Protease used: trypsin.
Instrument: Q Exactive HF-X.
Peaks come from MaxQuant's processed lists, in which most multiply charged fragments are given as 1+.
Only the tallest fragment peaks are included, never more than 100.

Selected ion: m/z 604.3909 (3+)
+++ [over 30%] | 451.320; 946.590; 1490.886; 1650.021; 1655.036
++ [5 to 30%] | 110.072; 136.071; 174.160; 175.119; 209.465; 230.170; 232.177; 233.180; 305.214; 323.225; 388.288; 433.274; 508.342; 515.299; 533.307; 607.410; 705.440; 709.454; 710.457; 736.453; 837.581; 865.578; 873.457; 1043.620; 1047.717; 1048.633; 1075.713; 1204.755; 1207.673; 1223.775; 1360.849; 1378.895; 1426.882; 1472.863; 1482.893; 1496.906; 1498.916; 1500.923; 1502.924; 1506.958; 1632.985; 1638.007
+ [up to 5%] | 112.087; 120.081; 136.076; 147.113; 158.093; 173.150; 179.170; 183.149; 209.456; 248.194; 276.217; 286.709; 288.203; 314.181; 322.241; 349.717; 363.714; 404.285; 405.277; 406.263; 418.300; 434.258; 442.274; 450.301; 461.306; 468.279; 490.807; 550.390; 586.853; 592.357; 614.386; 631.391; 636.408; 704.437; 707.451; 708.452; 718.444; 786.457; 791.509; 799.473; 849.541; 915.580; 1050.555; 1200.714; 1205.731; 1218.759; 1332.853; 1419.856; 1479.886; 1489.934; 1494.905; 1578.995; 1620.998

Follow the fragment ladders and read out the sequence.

A precursor at m/z 604.3909 with charge 3+ means a neutral mass of 1810.151 Da.

Here is the y series, read from the C-terminus and starting from water plus a proton (19.018):
y1 451.320: +432.302 = K(+304.21)
y2 550.390: +99.070 = V
y3 607.410: +57.020 = G
y4 736.453: +129.043 = E
y5 849.541: +113.088 = L/I
y6 946.590: +97.049 = P
y7 1378.895: +432.305 = K(+304.21)
Difference between MH+ and the last y ion: 432.26 = Q with the terminal +304.21

b series from the N-terminal end, starting value H+ (1.007):
b1 433.274: +432.267 = Q with the terminal +304.21
b2 865.578: +432.304 = K(+304.21)
b4 1075.713: +210.135 = perhaps L/I + P (order unknown)
b5 1204.755: +129.042 = E
b? 1360.849: +156.094 = perhaps R, or G + V (order unknown)
Gap from the last b ion to MH+ - H2O: 432.30 = K(+304.21)

The matching sequence is [TMTpro]-QK[TMTpro]PIEGVK[TMTpro], which has a calculated mass of 1810.150 Da. Note that the steps do not separate L from I.

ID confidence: 99%
Annotated peaks:
y1	451.320
y2	550.390
y3	607.410
y4	736.453
y5	849.541
y6	946.590
y7	1378.895
b1	433.274
b2	865.578
b4	1075.713
b5	1204.755
b6++	631.391
b7	1360.849
y4-H2O	718.444
a1	405.277
a2	837.581
a4	1047.717
a7	1332.853
intact tag	305.214